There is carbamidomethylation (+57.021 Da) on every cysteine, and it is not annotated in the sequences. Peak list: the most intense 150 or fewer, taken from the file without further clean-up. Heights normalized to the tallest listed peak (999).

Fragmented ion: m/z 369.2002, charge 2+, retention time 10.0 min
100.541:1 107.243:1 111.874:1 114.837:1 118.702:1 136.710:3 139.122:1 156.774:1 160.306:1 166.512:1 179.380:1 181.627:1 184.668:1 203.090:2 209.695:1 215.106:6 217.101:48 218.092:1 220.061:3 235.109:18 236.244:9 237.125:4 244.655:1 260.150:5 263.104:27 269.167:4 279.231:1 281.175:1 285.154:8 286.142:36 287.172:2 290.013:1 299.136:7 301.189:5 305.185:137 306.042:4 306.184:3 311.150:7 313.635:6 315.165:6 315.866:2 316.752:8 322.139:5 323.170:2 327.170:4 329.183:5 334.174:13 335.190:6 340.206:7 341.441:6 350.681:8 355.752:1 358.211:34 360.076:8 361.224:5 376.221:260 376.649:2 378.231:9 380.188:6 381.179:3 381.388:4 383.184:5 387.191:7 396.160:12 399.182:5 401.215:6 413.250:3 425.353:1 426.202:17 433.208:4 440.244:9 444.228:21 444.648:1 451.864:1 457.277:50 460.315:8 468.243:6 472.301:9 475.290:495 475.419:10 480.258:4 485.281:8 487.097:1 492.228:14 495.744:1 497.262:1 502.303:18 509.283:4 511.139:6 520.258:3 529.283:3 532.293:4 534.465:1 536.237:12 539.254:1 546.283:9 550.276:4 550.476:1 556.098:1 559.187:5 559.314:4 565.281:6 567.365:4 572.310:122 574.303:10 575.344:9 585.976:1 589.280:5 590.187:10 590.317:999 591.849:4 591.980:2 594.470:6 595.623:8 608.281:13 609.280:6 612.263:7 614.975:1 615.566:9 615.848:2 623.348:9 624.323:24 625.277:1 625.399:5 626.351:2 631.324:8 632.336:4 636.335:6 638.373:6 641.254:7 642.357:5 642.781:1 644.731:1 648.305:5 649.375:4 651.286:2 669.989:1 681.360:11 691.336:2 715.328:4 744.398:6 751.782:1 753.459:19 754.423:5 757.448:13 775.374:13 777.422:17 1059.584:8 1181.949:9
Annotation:
mz,ion
305.185,y3
376.221,y4
475.290,y5
590.317,y6
263.104,b2
433.208,b4
287.172,y3-H2O
358.211,y4-H2O
457.277,y5-H2O
572.310,y6-H2O
235.109,a2
334.174,a3
215.106,internal DV
286.142,internal DVA
329.183,internal VATG
387.191,internal DVAT
Best match: FDVATGK
Assignment confidence: 90%
Alternatives: n/a
Theoretical neutral mass: 736.3756 Da | Share of listed intensity explained: 75% | Bonds covered: 4 of 6 | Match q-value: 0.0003 | Neutral mass: 736.386 Da | Residues whose order the peaks leave open: T5-K7

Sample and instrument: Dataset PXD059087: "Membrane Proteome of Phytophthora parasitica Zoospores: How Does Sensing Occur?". Species sampled: Phytophthora nicotianae. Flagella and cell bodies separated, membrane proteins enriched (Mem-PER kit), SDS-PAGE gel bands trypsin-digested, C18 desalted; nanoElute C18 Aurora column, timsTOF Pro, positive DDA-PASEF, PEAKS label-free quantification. Proteolysis was carried out with trypsin. Mass spectrometer used: timsTOF Pro.